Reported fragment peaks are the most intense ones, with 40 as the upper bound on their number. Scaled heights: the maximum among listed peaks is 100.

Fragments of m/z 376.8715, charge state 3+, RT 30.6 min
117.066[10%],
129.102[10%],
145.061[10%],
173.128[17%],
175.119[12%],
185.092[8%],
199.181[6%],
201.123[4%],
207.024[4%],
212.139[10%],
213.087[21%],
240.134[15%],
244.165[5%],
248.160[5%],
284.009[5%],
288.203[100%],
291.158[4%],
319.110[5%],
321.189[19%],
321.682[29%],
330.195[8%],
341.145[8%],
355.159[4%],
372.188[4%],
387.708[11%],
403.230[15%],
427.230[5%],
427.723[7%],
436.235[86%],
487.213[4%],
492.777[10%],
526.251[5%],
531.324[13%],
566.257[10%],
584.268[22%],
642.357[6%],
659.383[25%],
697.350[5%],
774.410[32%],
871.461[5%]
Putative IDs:
- GSLPDQKDLR | 99%
Error: -0.7 ppm
Intensity explained: 88%
Bonds covered: 8 of 9
Protein match: F-box only protein 42 (FBXO42, Q6P3S6)
Species: Homo sapiens
Precursor neutral mass: 1127.593 Da
Residues whose order the peaks leave open: G1-S2
Identified fragments: 288.203 (y(2)+) | 436.235 (y(7)++) | 774.410 (y(6)+) | 321.682 (y(5)-NH3++) | 659.383 (y(5)+) | 584.268 (internal PDQKD) | 213.087 (internal PD) | 321.189 (y(5)-H2O++) | 173.128 (internal SL-CO) | 240.134 (b(3)-H2O+) | 403.230 (y(3)+) | 531.324 (y(4)+) | 175.119 (y(1)+) | 387.708 (y(6)++) | 492.777 (y(8)++) | 145.061 (b(2)+) | 117.066 (a(2)+) | 341.145 (internal PDQ) | 330.195 (y(5)++) | 185.092 (internal PD-CO) | 427.723 (y(7)-NH3++) | 642.357 (y(5)-NH3+) | 427.230 (y(7)-H2O++) | 871.461 (y(7)+) | 697.350 (internal PDQKDL) | 291.158 (y(7)+++) | 201.123 (internal SL) | 487.213 (internal DQKD) | 372.188 (internal DQK)

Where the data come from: Biological source: Homo sapiens. The peptides result from digestion with trypsin. Fragmentation type: HCD.